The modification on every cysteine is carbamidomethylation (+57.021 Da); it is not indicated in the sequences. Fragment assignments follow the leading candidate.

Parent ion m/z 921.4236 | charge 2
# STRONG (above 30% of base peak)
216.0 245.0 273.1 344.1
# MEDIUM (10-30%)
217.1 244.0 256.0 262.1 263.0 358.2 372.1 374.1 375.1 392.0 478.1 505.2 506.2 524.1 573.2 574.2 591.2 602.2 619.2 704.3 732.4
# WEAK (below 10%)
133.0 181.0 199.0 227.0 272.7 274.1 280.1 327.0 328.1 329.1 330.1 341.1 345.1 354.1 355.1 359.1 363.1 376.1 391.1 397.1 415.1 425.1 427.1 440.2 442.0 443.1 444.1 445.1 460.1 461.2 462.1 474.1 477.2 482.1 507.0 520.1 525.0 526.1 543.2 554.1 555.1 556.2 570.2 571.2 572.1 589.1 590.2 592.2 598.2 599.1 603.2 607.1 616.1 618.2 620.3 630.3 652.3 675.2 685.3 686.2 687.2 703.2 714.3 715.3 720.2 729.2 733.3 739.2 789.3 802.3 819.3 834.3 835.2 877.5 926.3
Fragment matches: 273.1 b3+ | 216.0 b2+ | 344.1 a4+ | 245.0 a3+ | 262.1 y2+ | 372.1 b4+ | 524.1 y4+ | 256.0 b3-NH3+ | 244.0 y2-H2O+ | 199.0 b2-NH3+ | 729.2 b7+ | 739.2 y6+ | 133.0 y1+ | 598.2 b6-H2O+ | 355.1 b4-NH3+ | 354.1 b4-H2O+ | 834.3 y7-H2O+ | 652.3 y5+ | 525.0 y4+ isotope
Possible peptides:
1. SQGVPFIFNLSQM[Oxidation]DEN, 0.99
Modified residues: oxidation on M13
Calculated mass: 1840.8302 Da
Precursor error: +1.3 ppm
Explained intensity: 36%
Bonds covered: 9 of 15
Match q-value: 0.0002
Protein: SPFH domain, Band 7 family protein (Tery_1873, Q114E5)
Protein's organism: Trichodesmium erythraeum
Residues the ladder does not order: S1-Q2, P5-I7, F8-L10, M13-D14

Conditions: Derived from Trichodesmium erythraeum IMS101. Recorded for this sample: strain: IMS101. Proteolysis was carried out with trypsin. Acquisition instrument: Orbitrap Fusion. Fragment masses are of low resolution, good to about 0.5 m/z.